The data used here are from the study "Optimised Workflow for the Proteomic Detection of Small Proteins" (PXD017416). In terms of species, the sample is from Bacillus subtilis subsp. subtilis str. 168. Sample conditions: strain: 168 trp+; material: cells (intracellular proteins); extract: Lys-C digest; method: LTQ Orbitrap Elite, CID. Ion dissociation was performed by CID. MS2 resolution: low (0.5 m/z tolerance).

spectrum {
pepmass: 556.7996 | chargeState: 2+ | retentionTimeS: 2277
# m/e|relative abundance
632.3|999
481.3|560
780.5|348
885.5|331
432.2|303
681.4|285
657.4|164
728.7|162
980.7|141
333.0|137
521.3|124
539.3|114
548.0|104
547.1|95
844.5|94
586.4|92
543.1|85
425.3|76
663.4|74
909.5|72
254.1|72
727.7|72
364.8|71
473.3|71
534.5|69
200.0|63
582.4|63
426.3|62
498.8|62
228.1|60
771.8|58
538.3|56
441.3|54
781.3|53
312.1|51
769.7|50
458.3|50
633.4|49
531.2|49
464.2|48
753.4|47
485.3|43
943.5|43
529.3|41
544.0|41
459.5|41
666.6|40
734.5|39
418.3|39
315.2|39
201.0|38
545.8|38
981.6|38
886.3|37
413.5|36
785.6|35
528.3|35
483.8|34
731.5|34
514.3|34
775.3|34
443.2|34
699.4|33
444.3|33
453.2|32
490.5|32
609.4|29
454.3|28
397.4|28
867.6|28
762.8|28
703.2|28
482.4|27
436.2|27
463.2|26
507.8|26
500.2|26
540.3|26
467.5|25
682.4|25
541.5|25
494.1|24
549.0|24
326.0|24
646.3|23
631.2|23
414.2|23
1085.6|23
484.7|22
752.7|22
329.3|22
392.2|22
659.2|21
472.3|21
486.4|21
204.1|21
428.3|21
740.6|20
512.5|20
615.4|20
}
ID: NIPGVTVVEAN
Match probability: 0.99
Other contenders: none found
Modifications: none; Theoretical neutral mass: 1111.5873 Da; Precursor mass error: -2.4 ppm; Explained intensity: 52%; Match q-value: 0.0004; Protein: Large ribosomal subunit protein uL4 (rplD, P42921); Location: 169-179; Taxon: Bacillus subtilis; Residues the ladder does not order: N1-I2, P3-V5
Fragment ions: y6 632.3, b5 481.3, b8 780.5, y9 885.5, y4 432.2, b7 681.4, b10 980.7, y3 333.0, parent-H2O^2 548.0, b7-H2O 663.4, b9 909.5, b6 582.4, b2 228.1, y6 iso1 633.4, y5 531.2, y3-H2O 315.2, b10 iso1 981.6, y9 iso1 886.3, b5 iso1 482.4, b5-H2O 463.2, b7 iso1 682.4, y4-H2O 414.2, y2 204.1